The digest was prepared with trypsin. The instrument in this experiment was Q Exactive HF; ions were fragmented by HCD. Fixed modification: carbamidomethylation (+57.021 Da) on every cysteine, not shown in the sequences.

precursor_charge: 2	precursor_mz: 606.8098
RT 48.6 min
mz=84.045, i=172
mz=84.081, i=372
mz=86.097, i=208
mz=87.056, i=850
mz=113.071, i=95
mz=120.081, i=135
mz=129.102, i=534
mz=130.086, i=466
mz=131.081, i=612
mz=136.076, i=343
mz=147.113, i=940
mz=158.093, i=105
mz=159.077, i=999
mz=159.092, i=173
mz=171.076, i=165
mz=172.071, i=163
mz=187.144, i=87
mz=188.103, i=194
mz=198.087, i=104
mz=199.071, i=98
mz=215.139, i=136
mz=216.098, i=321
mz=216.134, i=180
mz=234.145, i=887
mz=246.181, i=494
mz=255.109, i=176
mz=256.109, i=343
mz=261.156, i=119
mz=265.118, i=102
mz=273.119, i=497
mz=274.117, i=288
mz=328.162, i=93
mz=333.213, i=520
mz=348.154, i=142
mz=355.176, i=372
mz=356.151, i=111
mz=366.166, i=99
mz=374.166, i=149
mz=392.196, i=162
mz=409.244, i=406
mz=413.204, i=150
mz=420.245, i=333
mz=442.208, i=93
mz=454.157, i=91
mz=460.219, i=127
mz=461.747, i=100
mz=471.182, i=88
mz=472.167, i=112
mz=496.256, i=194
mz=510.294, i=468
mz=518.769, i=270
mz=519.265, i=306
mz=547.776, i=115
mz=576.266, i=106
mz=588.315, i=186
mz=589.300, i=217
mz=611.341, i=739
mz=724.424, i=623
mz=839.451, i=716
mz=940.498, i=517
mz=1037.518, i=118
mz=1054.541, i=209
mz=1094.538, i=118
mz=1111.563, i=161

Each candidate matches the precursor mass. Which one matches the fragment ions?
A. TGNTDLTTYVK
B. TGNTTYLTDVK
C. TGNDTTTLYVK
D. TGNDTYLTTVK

A, which is TGNTDLTTYVK.

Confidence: near certain
What each peak is:
m/z 84.081: imm. K-NH3
m/z 86.097: imm. L/I
m/z 87.056: imm. N
m/z 129.102: y1-H2O+
m/z 130.086: y1-NH3+
m/z 131.081: a2+
m/z 136.076: imm. Y
m/z 147.113: y1+
m/z 159.077: b2+
m/z 172.071: internal GN
m/z 187.144: internal LT-CO
m/z 188.103: internal NT-CO
m/z 198.087: internal NT-H2O
m/z 215.139: internal LT
m/z 216.098: internal NT
m/z 246.181: y2+
m/z 255.109: b3-H2O+
m/z 265.118: internal TY
m/z 273.119: b3+
m/z 348.154: internal TTY-H2O
m/z 366.166: internal TTY
m/z 374.166: b4+
m/z 409.244: y3+
m/z 461.747: y8-H2O++
m/z 471.182: b5-H2O+
m/z 472.167: b5-NH3+
m/z 510.294: y4+
m/z 518.769: y9-H2O++
m/z 519.265: y9-NH3++
m/z 547.776: y10-NH3++
m/z 611.341: y5+
m/z 724.424: y6+
m/z 839.451: y7+
m/z 940.498: y8+
m/z 1037.518: y9-NH3+
m/z 1054.541: y9+
m/z 1094.538: y10-NH3+
m/z 1111.563: y10+